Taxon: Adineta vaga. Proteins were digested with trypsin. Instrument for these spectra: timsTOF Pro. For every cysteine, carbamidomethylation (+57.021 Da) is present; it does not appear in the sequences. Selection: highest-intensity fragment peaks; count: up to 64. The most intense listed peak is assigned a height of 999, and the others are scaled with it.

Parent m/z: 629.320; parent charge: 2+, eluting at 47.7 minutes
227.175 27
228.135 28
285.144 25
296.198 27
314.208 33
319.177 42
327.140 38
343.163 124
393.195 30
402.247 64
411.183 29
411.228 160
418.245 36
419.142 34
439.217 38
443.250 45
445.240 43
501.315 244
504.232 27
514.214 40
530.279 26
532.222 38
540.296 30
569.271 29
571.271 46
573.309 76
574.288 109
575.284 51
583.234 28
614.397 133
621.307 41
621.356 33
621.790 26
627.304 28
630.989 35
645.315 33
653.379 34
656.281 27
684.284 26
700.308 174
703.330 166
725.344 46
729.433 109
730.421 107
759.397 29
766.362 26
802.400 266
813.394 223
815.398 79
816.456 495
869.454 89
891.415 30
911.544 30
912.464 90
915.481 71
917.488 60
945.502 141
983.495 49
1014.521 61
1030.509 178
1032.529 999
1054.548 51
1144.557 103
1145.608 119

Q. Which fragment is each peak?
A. 411.228 (y3 +YTK); 574.288 (y4 +Y); 703.330 (y5 +E); 802.400 (y6 +V); 915.481 (y7 +L); 1030.509 (y8 +D); 1144.557 (y9 +N); 228.135 (b2 +LN); 343.163 (b3 +D); 393.195 (y6-NH3++); 439.217 (b4-NH3)

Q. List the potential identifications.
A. LNDLVEYYTK
Match confidence: high

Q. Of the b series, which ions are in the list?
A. b2 and b3.

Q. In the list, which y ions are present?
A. y3, y4, y5, y6, y7, y8 and y9.

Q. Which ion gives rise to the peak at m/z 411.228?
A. m/z 411.228, ion y3, the last 3 residues (YTK), charge 1+.

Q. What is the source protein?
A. RING-type domain-containing protein (XAT740_LOCUS18433, A0A814P489, Adineta ricciae), residues 402 to 411; number of other genes with the same peptide: 1.